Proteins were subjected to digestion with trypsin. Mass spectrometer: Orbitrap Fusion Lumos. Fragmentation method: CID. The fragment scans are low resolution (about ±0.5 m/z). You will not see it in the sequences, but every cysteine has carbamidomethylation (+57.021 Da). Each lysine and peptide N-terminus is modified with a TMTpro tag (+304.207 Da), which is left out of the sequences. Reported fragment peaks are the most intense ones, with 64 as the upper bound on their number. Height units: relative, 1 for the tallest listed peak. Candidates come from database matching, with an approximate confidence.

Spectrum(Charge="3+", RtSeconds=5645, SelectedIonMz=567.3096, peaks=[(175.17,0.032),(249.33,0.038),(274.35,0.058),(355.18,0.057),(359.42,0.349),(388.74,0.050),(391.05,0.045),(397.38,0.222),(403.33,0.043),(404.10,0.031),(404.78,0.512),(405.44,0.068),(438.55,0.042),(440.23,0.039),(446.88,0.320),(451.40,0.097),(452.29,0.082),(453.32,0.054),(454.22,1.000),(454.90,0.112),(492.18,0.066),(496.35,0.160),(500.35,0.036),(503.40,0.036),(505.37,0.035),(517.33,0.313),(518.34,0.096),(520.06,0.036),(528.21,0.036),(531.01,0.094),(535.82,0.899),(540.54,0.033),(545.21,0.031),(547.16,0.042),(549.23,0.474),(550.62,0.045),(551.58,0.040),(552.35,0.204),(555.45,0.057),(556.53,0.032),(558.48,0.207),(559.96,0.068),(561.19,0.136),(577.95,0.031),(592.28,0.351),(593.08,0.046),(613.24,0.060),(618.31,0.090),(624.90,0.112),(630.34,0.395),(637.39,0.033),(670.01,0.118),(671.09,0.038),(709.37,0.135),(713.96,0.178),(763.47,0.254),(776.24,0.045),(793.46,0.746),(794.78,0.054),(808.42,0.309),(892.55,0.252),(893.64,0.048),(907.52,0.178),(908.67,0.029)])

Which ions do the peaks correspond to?
175.17 -> y1 +R, 403.33 -> y3 +EV, 517.33 -> y4 +N, 630.34 -> y5 +I, 793.46 -> y6 +Y, 397.38 -> y6 2+, 892.55 -> y7 +V, 446.88 -> y7 2+, 496.35 -> y8 2+ +V, 624.90 -> y10 2+ +PC, 549.23 -> b2 +FP, 709.37 -> b3 +C, 808.42 -> b4 +V, 404.78 -> b4 2+, 907.52 -> b5 +V, 454.22 -> b5 2+, 535.82 -> b6 2+ +Y, 592.28 -> b7 2+ +I, 713.96 -> b9 2+ +NE, 763.47 -> b10 2+ +V, 518.34 -> y4 13C, 893.64 -> y7 13C, 908.67 -> b5 13C

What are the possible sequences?
1) FPCVVYINEVR: 0.99

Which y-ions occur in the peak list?
y1, y3, y4, y5, y6, y7, y8 and y10.

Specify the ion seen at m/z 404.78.
The peak at m/z 404.78 belongs to b4 2+, i.e. the first 4 residues (FPCV), charge 2+.

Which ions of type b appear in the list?
b2, b3, b4, b5, b6, b7, b9 and b10.

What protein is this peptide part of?
Protein virilizer homolog (VIRMA, Q69YN4), residues 31 to 41.